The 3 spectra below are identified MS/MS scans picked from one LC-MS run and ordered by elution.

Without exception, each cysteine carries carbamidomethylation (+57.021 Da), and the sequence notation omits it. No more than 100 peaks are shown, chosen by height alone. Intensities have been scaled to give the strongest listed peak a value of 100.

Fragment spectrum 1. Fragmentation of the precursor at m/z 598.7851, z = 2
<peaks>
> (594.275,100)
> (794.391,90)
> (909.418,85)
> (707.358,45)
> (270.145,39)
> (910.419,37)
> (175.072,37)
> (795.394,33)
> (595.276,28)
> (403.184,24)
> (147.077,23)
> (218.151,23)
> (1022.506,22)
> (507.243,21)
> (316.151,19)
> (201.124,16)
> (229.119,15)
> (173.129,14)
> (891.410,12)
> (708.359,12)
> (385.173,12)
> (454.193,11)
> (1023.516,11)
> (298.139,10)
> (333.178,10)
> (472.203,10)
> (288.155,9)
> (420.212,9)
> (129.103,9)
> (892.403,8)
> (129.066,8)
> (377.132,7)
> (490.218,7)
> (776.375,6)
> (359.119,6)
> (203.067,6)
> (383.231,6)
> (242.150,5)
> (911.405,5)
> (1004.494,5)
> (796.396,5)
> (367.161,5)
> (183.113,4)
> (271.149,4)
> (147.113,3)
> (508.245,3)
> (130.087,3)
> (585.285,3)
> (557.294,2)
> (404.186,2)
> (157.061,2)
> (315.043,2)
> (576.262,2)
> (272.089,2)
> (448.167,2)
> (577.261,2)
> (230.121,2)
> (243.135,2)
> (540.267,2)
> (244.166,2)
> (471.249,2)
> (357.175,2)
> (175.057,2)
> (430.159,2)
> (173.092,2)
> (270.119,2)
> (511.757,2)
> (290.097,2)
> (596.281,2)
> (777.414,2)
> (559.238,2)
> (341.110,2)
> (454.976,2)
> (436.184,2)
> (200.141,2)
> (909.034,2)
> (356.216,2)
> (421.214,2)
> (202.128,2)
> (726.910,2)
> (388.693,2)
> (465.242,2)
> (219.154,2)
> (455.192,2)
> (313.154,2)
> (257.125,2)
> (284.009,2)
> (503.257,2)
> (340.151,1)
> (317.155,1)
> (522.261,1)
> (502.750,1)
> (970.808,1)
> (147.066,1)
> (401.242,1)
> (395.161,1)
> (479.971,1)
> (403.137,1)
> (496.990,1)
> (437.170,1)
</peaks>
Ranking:
#1 SSLN(deam)SISSSDAK (confidence 99%)
Elemental formula: C47H81N13O23 | Theoretical neutral mass: 1195.5568 Da | Mass error: -1.0 ppm
Identified fragments: [(147.113, "y1"), (218.151, "y2"), (333.178, "y3"), (420.212, "y4"), (507.243, "y5"), (594.275, "y6"), (707.358, "y7"), (794.391, "y8"), (909.418, "y9"), (1022.506, "y10"), (511.757, "y10++"), (175.072, "b2"), (288.155, "b3"), (403.184, "b4"), (490.218, "b5"), (129.103, "y1-H2O"), (130.087, "y1-NH3"), (200.141, "y2-H2O"), (201.124, "y2-NH3"), (316.151, "y3-NH3"), (576.262, "y6-H2O"), (776.375, "y8-H2O"), (388.693, "y8-H2O++"), (891.410, "y9-H2O"), (1004.494, "y10-H2O"), (502.750, "y10-H2O++"), (157.061, "b2-H2O"), (270.145, "b3-H2O"), (385.173, "b4-H2O"), (472.203, "b5-H2O"), (585.285, "b6-H2O"), (147.077, "a2"), (203.067, "int. N(deam)S"), (229.119, "int. LN(deam)"), (272.089, "int. SSD-H2O"), (290.097, "int. SSD"), (377.132, "int. SSSD"), (202.128, "y2-NH3 isotope"), (219.154, "y2 isotope"), (230.121, "int. LN(deam) isotope"), (271.149, "b3-H2O isotope"), (317.155, "y3-NH3 isotope"), (404.186, "b4 isotope"), (421.214, "y4 isotope"), (503.257, "y10-H2O++ isotope"), (508.245, "y5 isotope"), (595.276, "y6 isotope"), (596.281, "y6 2nd isotope"), (708.359, "y7 isotope"), (795.394, "y8 isotope"), (796.396, "y8 2nd isotope"), (910.419, "y9 isotope"), (1023.516, "y10 isotope")]

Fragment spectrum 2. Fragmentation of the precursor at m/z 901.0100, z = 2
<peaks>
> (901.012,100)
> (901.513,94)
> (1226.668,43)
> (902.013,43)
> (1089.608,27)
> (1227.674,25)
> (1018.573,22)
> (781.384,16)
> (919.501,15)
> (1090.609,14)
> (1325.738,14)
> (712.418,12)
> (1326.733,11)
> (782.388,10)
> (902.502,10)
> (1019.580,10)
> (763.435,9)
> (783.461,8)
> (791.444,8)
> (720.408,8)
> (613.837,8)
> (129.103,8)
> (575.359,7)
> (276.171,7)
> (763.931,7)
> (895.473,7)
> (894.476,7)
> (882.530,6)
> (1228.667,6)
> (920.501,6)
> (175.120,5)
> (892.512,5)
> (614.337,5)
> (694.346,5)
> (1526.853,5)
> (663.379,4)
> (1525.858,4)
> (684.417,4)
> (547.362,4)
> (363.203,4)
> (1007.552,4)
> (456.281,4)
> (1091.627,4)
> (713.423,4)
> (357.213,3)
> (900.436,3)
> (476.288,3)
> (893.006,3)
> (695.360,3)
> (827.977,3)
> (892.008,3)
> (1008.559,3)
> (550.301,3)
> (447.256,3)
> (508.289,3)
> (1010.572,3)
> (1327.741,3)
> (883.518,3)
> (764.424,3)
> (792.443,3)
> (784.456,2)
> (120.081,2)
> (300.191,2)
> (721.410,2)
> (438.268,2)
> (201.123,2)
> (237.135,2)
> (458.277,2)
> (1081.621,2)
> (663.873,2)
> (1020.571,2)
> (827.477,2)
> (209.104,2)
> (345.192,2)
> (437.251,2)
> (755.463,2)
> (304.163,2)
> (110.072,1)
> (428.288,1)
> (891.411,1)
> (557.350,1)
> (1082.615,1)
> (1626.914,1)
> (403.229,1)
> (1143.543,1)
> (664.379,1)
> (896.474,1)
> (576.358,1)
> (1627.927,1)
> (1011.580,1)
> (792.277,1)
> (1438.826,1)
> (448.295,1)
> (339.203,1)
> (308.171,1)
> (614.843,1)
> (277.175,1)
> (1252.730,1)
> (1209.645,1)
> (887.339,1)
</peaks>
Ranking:
#1 FKSIVHAVQAGIFVER (confidence 99%)
Elemental formula: C84H133N23O21 | Theoretical neutral mass: 1800.0046 Da | Mass error: +0.4 ppm
Identified fragments: [(175.120, "y1"), (304.163, "y2"), (403.229, "y3"), (550.301, "y4"), (663.379, "y5"), (720.408, "y6"), (791.444, "y7"), (919.501, "y8"), (1018.573, "y9"), (1089.608, "y10"), (1226.668, "y11"), (613.837, "y11++"), (1325.738, "y12"), (1438.826, "y13"), (1525.858, "y14"), (763.435, "y14++"), (827.477, "y15++"), (276.171, "b2"), (363.203, "b3"), (476.288, "b4"), (575.359, "b5"), (712.418, "b6"), (783.461, "b7"), (882.530, "b8"), (1010.572, "b9"), (1081.621, "b10"), (1626.914, "b15"), (1209.645, "y11-NH3"), (345.192, "b3-H2O"), (458.277, "b4-H2O"), (557.350, "b5-H2O"), (448.295, "a4"), (547.362, "a5"), (755.463, "a7"), (892.008, "p-H2O++"), (892.512, "p-NH3++"), (901.012, "p++"), (201.123, "int. SI"), (209.104, "int. HA"), (237.135, "int. VH"), (300.191, "int. SIV"), (308.171, "int. VHA"), (428.288, "int. KSIV"), (437.251, "int. SIVH"), (110.072, "imm(H)"), (120.081, "imm(F)"), (277.175, "b2 isotope"), (576.358, "b5 isotope"), (614.337, "y11++ isotope"), (614.843, "y11++ 2nd isotope"), (664.379, "y5 isotope"), (713.423, "b6 isotope"), (721.410, "y6 isotope"), (763.931, "y14++ isotope"), (792.443, "y7 isotope"), (827.977, "y15++ isotope"), (893.006, "p-NH3++ isotope"), (901.513, "p++ isotope"), (902.013, "p++ 2nd isotope"), (920.501, "y8 isotope"), (1011.580, "b9 isotope"), (1019.580, "y9 isotope"), (1090.609, "y10 isotope"), (1227.674, "y11 isotope"), (1228.667, "y11 2nd isotope"), (1326.733, "y12 isotope"), (1327.741, "y12 2nd isotope"), (1526.853, "y14 isotope"), (1627.927, "b15 isotope")]

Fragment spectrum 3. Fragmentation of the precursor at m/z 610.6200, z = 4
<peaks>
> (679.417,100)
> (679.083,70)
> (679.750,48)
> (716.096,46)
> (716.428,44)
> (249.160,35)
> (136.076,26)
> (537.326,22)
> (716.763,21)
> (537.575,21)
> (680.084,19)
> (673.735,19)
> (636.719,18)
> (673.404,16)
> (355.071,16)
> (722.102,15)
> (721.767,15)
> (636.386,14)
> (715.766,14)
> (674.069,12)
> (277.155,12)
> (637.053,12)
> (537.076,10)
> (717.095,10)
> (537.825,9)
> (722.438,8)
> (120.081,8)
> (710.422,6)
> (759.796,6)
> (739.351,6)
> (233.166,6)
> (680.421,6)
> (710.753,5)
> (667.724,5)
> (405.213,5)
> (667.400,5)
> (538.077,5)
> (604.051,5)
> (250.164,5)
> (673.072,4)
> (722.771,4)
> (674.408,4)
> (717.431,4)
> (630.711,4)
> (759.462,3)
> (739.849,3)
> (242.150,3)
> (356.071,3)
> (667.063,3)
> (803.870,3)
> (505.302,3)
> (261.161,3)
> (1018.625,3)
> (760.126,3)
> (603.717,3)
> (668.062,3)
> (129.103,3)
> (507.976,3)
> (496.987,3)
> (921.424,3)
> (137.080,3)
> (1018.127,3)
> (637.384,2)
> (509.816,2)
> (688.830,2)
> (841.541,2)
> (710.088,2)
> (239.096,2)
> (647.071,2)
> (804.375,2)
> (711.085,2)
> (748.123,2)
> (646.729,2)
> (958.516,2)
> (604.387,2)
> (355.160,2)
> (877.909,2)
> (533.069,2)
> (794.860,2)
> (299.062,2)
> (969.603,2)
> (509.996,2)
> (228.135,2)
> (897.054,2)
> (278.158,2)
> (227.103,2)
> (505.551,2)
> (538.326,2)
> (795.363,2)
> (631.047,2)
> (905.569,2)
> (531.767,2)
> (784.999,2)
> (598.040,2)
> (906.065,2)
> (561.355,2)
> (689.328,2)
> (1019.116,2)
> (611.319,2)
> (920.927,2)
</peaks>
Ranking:
#1 YLQPEQIEKIWLRLRGLRK (confidence 90%)
Elemental formula: C113H187N33O27 | Theoretical neutral mass: 2438.4274 Da | Mass error: +9.6 ppm
Identified fragments: [(603.717, "y14+++"), (969.603, "y15++"), (646.729, "y15+++"), (1018.127, "y16++"), (679.083, "y16+++"), (721.767, "y17+++"), (759.462, "y18+++"), (277.155, "b2"), (405.213, "b3"), (129.103, "y1-H2O"), (249.160, "a2"), (355.160, "int. QPE"), (136.076, "imm(Y)"), (137.080, "imm(Y) isotope"), (250.164, "a2 isotope"), (278.158, "b2 isotope"), (604.051, "y14+++ isotope"), (604.387, "y14+++ 2nd isotope"), (679.417, "y16+++ isotope"), (679.750, "y16+++ 2nd isotope"), (680.084, "y16+++ 3rd isotope"), (722.102, "y17+++ isotope"), (722.438, "y17+++ 2nd isotope"), (722.771, "y17+++ 3rd isotope"), (759.796, "y18+++ isotope"), (760.126, "y18+++ 2nd isotope"), (1018.625, "y16++ isotope")]

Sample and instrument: The origin of the sample is Homo sapiens. Proteins were cut into peptides with trypsin. How were the ions fragmented? By HCD.